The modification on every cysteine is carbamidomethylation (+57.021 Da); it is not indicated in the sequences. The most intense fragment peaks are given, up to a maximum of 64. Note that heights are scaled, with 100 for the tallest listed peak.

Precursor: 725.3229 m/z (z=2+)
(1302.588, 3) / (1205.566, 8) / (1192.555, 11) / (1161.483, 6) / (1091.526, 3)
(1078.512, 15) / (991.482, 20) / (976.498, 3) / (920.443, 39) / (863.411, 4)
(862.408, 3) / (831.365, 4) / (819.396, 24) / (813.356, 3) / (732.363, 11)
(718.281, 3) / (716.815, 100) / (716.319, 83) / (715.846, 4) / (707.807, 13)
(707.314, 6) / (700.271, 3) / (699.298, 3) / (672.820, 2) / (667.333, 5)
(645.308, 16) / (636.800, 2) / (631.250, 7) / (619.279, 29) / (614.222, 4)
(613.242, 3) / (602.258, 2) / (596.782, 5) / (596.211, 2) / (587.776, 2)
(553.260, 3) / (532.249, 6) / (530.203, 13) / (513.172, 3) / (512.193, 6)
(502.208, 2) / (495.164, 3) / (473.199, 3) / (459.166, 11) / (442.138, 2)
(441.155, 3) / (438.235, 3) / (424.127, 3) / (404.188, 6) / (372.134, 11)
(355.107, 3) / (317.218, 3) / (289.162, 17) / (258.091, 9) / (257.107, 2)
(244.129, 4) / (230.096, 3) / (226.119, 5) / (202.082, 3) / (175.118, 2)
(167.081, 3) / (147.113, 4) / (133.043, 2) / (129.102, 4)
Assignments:
- 175.118: y1+ +R
- 289.162: y2+ +N
- 404.188: y3+ +D
- 532.249: y4+ +Q
- 619.279: y5+ +S
- 732.363: y6+ +L
- 819.396: y7+ +S
- 920.443: y8+ +T
- 991.482: y9+ +A
- 1078.512: y10+ +S
- 1192.555: y11+ +N
- 596.782: y11++
- 645.308: y12++ +P
- 258.091: b2+ +CP
- 372.134: b3+ +N
- 459.166: b4+ +S
- 530.203: b5+ +A
- 631.250: b6+ +T
- 718.281: b7+ +S
- 831.365: b8+ +L
- 1161.483: b11+ +SQD
- 602.258: y5-NH3+
- 587.776: y11-H2O++
- 636.800: y12-NH3++
- 355.107: b3-NH3+
- 441.155: b4-H2O+
- 442.138: b4-NH3+
- 512.193: b5-H2O+
- 513.172: b5-NH3+
- 613.242: b6-H2O+
- 614.222: b6-NH3+
- 700.271: b7-H2O+
- 813.356: b8-H2O+
- 133.043: a1+
- 230.096: a2+
- 502.208: a5+
- 716.319: prec-H2O++
- 716.815: prec-NH3++
- 202.082: NS internal
Peptide call: CPNSATSLSQDNR
Confidence in the match: 99%
Elemental formula: C55H92N20O24S; Mass error: -0.1 ppm; Measured neutral mass: 1448.631 Da

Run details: Sample details: run type: standard. Note that fragmentation was by HCD. Sample: chemically synthesised peptides.